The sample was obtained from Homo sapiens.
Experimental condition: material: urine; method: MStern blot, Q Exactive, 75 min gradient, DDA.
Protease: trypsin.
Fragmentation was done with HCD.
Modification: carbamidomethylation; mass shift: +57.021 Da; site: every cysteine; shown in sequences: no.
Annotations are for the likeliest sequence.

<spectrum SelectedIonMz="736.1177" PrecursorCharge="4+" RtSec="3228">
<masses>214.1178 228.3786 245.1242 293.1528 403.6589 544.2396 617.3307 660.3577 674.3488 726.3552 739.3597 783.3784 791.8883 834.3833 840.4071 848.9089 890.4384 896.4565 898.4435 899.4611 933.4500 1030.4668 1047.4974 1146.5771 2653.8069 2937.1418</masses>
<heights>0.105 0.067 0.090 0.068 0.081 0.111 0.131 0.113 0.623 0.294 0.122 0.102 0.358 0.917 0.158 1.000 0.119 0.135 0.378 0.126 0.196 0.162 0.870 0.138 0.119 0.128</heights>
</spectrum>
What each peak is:
214.12 int. NV
617.33 y(5)
674.35 y(6)
783.38 b(13)-NH3^2
791.89 b(13)^2
834.38 y(7)
848.91 b(14)^2
890.44 y(16)^2
898.44 b(15)^2
933.45 y(8)
1030.47 y(9)-NH3
1047.50 y(9)
ID: CKNQNTFLRTTFANVVNVCGNQSIR - 0.90
Monoisotopic mass: 2940.4447 Da
Matched intensity: 74%
From protein: Eosinophil cationic protein (RNASE3, P12724)
Location: 64-88
Taxon: Homo sapiens
Neutral mass: 2940.442 Da